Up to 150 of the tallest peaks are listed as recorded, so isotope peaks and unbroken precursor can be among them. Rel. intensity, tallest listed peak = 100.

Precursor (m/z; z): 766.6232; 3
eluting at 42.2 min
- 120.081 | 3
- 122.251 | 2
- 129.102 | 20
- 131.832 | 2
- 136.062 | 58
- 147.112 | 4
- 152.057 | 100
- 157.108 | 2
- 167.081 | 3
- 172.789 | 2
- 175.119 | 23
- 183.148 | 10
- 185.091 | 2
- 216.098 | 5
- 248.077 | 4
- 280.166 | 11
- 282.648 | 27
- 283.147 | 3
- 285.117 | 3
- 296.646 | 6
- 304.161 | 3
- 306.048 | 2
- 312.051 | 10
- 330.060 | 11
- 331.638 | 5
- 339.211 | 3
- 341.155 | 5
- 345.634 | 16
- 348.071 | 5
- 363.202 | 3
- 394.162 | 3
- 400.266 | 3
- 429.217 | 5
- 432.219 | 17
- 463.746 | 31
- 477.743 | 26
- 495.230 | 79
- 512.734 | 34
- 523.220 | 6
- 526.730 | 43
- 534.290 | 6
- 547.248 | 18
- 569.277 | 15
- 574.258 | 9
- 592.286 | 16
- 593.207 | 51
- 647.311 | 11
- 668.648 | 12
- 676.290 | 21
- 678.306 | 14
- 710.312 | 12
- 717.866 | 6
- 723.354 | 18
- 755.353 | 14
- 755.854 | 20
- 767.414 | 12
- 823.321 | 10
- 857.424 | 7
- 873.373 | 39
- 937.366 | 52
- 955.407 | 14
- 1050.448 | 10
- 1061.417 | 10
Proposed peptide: S[Phospho]RDAT[Phospho]PPVS[Phospho]PINM[Oxidation]EDQER (95%)
Theoretical neutral mass: 2296.8474 Da
Error: +0.2 ppm
Intensity explained: 31%
Source protein: Transcription factor JunB (Junb, P09450)
Organism: Mus musculus
Residues the ladder does not order: S1-S9
Assignments: 937.366: y7 | 593.207: b5-H3PO4 | 873.373: y7-CH4SO | 175.119: y1 | 676.290: y5 | 755.854: y13-H3PO4 2+ M+1 | 547.248: y4 | 432.219: y3 | 345.634: b6-H3PO4 2+ | 755.353: y13-H3PO4 2+ | 1050.448: y8 | 823.321: y6 | 574.258: y9 2+ | 341.155: b3-H3PO4 | 394.162: b7-H3PO4 2+ | 304.161: y2 | 157.108: y1-H2O

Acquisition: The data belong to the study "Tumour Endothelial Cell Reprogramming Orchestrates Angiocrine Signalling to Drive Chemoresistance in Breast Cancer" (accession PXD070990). Taxonomy: Mus musculus. Digest: trypsin. Which instrument? Q Exactive.